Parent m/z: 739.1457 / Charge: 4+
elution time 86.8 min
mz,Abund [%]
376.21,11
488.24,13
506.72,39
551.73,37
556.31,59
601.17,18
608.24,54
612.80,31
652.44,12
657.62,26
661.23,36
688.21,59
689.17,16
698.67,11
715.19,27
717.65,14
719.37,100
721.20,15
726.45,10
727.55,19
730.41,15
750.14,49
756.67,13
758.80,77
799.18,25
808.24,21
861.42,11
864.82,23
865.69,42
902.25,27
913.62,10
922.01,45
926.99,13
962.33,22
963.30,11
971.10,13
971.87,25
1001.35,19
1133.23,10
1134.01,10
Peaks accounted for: y7 = 861.42 | y8 +T = 962.33 | y13(2+) = 758.80 | y14(2+) +V = 808.24 | y15(2+) +N = 865.69 | y16(2+) +L = 922.01 | y17(2+) +V = 971.87 | y20(2+) +PQV = 1134.01 | b5 = 688.21 | b12(2+) = 719.37 | b5+i = 689.17 | y8+i = 963.30
Top candidate: (tmt)-STQAAPQVVLNVPETQVTC(cam)LENGLR, probability 90%
PTMs: a TMT 6/10/11-plex tag on the N-terminus and carbamidomethylation on C19
Precursor mass error: -0.2 ppm
Backbone bonds with an ion: 8 of 24
Source protein: Mitochondrial-processing peptidase subunit beta (Pmpcb, Q9CXT8)
Protein's organism: Mus musculus
Precursor neutral mass: 2952.554 Da
Order not shown by the fragments: S1-A5, P6-V8, P13-V17, C19-R25

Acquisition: Species of origin: Mus musculus. The enzyme used for digestion was trypsin. MS/MS fragmentation: CID. The fragment scans are low resolution (about ±0.5 m/z).